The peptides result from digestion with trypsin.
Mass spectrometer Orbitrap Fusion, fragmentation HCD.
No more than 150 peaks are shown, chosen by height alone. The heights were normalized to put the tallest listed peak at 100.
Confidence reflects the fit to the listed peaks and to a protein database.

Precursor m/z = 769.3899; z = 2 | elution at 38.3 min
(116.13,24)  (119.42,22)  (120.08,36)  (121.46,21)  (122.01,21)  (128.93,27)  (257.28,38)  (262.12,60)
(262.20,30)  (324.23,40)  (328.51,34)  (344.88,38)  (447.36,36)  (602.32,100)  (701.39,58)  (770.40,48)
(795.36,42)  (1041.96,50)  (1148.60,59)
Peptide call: FNEPTTFVPETGAK, tentative, 60%
Neutral mass: 1536.765 Da
Identified fragments: [(602.32, "y6"), (701.39, "y7"), (262.12, "b2"), (120.08, "imm(F)")]